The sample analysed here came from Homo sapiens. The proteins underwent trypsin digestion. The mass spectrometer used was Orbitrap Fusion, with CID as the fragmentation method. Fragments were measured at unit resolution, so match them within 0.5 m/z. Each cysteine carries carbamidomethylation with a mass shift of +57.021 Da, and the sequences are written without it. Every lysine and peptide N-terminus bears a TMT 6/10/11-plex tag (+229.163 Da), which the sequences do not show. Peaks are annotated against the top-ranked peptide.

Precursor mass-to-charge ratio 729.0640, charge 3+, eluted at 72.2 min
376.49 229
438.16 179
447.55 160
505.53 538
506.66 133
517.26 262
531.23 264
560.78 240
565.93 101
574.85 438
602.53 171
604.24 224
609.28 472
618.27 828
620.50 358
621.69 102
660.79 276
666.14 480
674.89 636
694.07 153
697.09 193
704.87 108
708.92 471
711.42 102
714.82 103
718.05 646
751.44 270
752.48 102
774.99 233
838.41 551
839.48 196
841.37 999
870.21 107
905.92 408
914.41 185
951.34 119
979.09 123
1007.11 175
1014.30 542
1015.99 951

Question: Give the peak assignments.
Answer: 376.49 y1; 505.53 y2; 620.50 y3; 751.44 y4; 838.41 y5; 914.41 y12^2+; 438.16 b4^2+; 531.23 b5^2+; 618.27 b7^2+; 718.05 b9^2+; 841.37 b11^2+; 905.92 b12^2+; 602.53 y3-18; 506.66 y2 13C; 621.69 y3 13C; 752.48 y4 13C; 839.48 y5 13C

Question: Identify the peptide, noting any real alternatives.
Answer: EKASWSSLSMDEK (99%)

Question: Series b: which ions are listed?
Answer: b4, b5, b7, b9, b11 and b12.

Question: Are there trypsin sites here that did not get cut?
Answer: 1 found, after K2.

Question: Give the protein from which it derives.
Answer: Cytochrome c oxidase subunit 4 isoform 1, mitochondrial (COX4I1, P13073), residues 66 to 78.

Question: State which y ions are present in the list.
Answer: y1, y2, y3, y4, y5 and y12.